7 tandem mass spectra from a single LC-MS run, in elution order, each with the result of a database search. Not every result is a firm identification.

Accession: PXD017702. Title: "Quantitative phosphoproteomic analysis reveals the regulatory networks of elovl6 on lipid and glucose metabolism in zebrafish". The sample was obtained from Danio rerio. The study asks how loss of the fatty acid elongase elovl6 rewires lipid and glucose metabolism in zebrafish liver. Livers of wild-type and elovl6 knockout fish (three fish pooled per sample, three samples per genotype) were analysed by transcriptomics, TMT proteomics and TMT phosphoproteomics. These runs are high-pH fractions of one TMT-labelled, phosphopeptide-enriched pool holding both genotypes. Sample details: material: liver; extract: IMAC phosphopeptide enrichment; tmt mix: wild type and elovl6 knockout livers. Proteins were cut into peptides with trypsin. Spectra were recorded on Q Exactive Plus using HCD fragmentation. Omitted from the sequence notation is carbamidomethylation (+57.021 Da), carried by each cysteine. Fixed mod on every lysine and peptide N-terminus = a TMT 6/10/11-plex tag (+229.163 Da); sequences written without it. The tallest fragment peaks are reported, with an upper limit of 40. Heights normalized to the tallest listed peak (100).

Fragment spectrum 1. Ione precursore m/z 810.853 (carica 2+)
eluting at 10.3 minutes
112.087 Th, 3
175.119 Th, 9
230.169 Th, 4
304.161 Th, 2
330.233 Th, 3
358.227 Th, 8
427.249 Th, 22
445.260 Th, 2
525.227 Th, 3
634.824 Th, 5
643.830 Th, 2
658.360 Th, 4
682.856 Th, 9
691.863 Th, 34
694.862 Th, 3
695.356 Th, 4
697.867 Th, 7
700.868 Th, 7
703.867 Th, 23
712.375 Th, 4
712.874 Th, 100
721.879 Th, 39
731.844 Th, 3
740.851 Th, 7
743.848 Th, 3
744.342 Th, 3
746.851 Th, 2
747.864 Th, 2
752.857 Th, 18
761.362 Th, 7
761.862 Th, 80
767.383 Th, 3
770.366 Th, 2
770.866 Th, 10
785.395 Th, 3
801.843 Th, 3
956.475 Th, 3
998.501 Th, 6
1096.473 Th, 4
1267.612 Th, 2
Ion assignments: 175.119 = y1 +R | 304.161 = y2 +E | 658.360 = y5 +PTR | 1096.473 = y9 | 358.227 = b1 +Q | 525.227 = b2 +S(ph) | 998.501 = y9-H3PO4 | 427.249 = b2-H3PO4 | 330.233 = a1 | 761.862 = precursor-H3PO4^2+ | 801.843 = precursor-H2O^2+ | 112.087 = imm R-NH3 | 230.169 = tag ion
Best match: QS(ph)PSSS(ph)PTRER
Confidence: 60%
Competing matches: QS(ph)PSS(ph)SPTRER (15%); QS(ph)PS(ph)SSPTRER (10%); QS(ph)PSSSPT(ph)RER (10%)
Positional isomers that this scan does not fully resolve.

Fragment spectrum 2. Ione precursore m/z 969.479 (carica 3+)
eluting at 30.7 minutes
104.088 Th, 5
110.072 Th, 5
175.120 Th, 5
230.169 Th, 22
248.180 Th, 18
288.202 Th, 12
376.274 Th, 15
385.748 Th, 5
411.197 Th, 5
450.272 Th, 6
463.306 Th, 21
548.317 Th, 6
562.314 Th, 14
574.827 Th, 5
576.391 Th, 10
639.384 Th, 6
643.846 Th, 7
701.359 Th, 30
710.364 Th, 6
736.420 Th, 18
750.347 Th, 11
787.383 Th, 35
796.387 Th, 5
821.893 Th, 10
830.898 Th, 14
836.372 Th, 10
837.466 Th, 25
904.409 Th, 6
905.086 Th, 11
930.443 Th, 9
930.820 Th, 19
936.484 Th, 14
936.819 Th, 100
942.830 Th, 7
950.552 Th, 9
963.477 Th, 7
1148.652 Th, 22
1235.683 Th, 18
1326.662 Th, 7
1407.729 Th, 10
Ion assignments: 376.274 = y1 +K | 463.306 = y2 +S | 576.391 = y3 +L | 736.420 = y4 +C | 837.466 = y5 +T | 950.552 = y6 +L | 1148.652 = y8 +PT | 574.827 = y8^2+ | 1235.683 = y9 +S | 1407.729 = y11 +GD | 750.347 = b8^2+ | 836.372 = b10^2+ +GD | 385.748 = b3-H3PO4^2+ | 450.272 = b4-H3PO4^2+ | 562.314 = b6-H3PO4^2+ | 643.846 = b7-H3PO4^2+ | 701.359 = b8-H3PO4^2+ | 787.383 = b10-H3PO4^2+ | 830.898 = b11-H3PO4^2+ | 936.819 = precursor-H3PO4^3+ | 963.477 = precursor-H2O^3+ | 110.072 = imm H | 230.169 = tag ion
Best match: NKS(ph)ESHYDGDSPTLTCLSK
Confidence: 90%
Competing matches: NKSES(ph)HYDGDSPTLTCLSK (5%)
Positional isomers that this scan does not fully resolve.
PTMs: phosphorylation on S3 | Formula: C112[13C]12H200N28[15N]3O44PS | Residues the ladder does not order: N1-D8, G9-D10, P12-T13

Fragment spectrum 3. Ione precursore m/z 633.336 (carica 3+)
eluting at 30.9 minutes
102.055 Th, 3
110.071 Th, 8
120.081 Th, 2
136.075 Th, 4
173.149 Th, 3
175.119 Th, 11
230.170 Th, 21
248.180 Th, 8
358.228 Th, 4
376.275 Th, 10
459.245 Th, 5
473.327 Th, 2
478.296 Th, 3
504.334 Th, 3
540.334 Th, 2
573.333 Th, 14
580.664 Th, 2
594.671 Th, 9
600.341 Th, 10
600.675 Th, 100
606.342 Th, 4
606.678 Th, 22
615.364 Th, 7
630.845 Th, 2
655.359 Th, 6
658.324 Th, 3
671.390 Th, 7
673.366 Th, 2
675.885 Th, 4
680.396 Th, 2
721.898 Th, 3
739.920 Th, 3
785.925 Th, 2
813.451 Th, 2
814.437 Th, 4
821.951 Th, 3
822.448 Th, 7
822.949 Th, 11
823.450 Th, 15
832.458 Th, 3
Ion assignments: 175.119 = y1 +R | 459.245 = y3 +HF | 573.333 = y7^2+ | 630.845 = y8^2+ +D | 358.228 = b1 +Q | 721.898 = y10-H3PO4^2+ | 540.334 = b3-H3PO4 | 655.359 = b4-H3PO4 | 671.390 = b8-H3PO4^2+ | 739.920 = b9-H3PO4^2+ | 813.451 = b10-H3PO4^2+ | 600.675 = precursor-H3PO4^3+ | 102.055 = imm E | 110.071 = imm H | 120.081 = imm F | 230.170 = tag ion
Best match: QLS(ph)DSKLEHFR
Confidence: 99%
PTMs: phosphorylation on S3 | Formula: C75[13C]8H135N20[15N]2O26P | Residues the ladder does not order: L2-S3, S5-E8, H9-F10

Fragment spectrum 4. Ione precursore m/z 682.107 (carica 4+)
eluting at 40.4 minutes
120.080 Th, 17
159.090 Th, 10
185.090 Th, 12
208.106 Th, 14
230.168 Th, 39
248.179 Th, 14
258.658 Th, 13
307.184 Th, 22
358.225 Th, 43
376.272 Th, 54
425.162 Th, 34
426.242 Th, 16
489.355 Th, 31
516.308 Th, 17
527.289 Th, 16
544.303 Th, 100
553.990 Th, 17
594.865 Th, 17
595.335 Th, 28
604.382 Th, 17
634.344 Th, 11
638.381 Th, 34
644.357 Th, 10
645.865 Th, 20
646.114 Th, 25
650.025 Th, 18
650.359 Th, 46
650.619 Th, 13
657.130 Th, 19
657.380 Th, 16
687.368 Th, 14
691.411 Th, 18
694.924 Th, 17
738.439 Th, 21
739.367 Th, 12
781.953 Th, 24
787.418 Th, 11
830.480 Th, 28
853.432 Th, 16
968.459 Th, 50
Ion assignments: 376.272 = y1 +K | 489.355 = y2 +I | 604.382 = y3 +D | 691.411 = y4 +S | 687.368 = y8^2+ | 358.225 = b1 +Q | 544.303 = b2 +W | 853.432 = b5 +PPD | 968.459 = b6 +D | 594.865 = y7-H3PO4^2+ | 638.381 = y8-H3PO4^2+ | 694.924 = y9-H3PO4^2+ | 738.439 = y10-H3PO4^2+ | 781.953 = y11-H3PO4^2+ | 830.480 = y12-H3PO4^2+ | 516.308 = a2 | 185.090 = int. PS | 425.162 = int. PPDD | 159.090 = imm W | 230.168 = tag ion
Best match: QWPPDDPSSLSKS(ph)ASDIK
Confidence: 85%
Competing matches: QWPPDDPSSLS(ph)KSASDIK (10%)
Positional isomers that this scan does not fully resolve.
PTMs: phosphorylation on S13 | Formula: C109[13C]12H193N25[15N]3O40P | Residues the ladder does not order: P3-D5, P7-L10, S11-A14

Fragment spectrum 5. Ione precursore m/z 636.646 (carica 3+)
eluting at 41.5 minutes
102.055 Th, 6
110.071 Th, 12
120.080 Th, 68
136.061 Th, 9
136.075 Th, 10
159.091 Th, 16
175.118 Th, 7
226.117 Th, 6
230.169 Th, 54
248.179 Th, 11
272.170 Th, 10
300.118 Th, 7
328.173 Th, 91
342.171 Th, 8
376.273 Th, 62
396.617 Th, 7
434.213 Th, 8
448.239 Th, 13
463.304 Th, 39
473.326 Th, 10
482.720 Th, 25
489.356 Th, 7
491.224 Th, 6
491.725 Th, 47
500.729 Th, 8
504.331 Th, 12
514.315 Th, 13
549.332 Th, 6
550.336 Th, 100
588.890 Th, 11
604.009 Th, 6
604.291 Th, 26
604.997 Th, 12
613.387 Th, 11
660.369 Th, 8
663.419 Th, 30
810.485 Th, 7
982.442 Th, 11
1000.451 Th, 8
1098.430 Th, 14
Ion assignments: 376.273 = y1 +K | 463.304 = y2 +S | 550.336 = y3 +S | 663.419 = y4 +L | 810.485 = y5 +F | 448.239 = b2 +MS | 1098.430 = b8 | 604.291 = b4-H3PO4 | 1000.451 = b8-H3PO4 | 300.118 = int. PSD | 120.080 = imm F | 230.169 = tag ion
Best match: MSSS(ph)PPSDFLSSK
Confidence: 80%
Competing matches: MSS(ph)SPPSDFLSSK (15%)
Positional isomers that this scan does not fully resolve.

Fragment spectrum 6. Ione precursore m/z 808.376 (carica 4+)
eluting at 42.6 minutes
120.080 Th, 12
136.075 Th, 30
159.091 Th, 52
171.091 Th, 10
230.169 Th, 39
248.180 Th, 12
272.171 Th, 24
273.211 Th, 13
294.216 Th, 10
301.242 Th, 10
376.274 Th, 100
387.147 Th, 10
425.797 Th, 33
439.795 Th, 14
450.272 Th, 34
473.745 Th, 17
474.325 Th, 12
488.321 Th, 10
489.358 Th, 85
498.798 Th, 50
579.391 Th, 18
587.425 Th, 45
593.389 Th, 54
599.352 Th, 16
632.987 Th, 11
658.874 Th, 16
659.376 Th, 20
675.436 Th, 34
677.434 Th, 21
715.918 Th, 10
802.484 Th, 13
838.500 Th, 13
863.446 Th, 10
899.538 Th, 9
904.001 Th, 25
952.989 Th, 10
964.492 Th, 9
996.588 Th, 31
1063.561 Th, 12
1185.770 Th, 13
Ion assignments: 376.274 = y1 +K | 489.358 = y2 +L | 675.436 = y3 +W | 838.500 = y4 +Y | 863.446 = b6 | 964.492 = b7 +T | 1063.561 = b8 +V | 136.075 = imm Y | 159.091 = imm W | 230.169 = tag ion
Best match: M(ox)LSTGQTVQDTQS(ph)SGGGGTGGCYWLK
Confidence: 25%
Competing matches: M(ox)LSTGQTVQDTQSS(ph)GGGGTGGCYWLK (25%); M(ox)LSTGQTVQDTQSSGGGGT(ph)GGCYWLK (20%); M(ox)LSTGQTVQDT(ph)QSSGGGGTGGCYWLK (15%)
Positional isomers that this scan does not fully resolve.

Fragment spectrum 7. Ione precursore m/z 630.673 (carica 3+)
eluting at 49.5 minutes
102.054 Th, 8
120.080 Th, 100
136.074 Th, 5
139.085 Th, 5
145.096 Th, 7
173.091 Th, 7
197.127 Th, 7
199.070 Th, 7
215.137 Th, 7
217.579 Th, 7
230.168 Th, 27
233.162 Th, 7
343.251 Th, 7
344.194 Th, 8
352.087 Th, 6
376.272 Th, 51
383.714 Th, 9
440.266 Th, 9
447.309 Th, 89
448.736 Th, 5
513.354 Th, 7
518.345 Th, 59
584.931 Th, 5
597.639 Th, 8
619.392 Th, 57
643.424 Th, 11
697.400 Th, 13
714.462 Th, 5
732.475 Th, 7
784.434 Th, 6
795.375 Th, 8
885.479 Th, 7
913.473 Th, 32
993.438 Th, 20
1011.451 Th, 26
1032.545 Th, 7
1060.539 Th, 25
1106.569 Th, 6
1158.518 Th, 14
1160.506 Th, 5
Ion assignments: 376.272 = y1 +K | 447.309 = y2 +A | 518.345 = y3 +A | 619.392 = y4 +T | 732.475 = y5 +L | 343.251 = b1 +L | 513.354 = b3 +GI | 795.375 = b5 +S(ph)D | 1011.451 = b7 +SE | 1158.518 = b8 +F | 714.462 = y5-H2O | 697.400 = b5-H3PO4 | 784.434 = b6-H3PO4 | 913.473 = b7-H3PO4 | 993.438 = b7-H2O | 1060.539 = b8-H3PO4 | 145.096 = int. TA-CO | 173.091 = int. TA | 197.127 = int. LT-H2O | 215.137 = int. LT | 102.054 = imm E | 120.080 = imm F | 230.168 = tag ion
Best match: LGIS(ph)DSEFLTAAK
Confidence: 98%
PTMs: phosphorylation on S4 | Formula: C76[13C]8H139N16[15N]2O28P | Residues the ladder does not order: G2-I3, S4-D5, S6-E7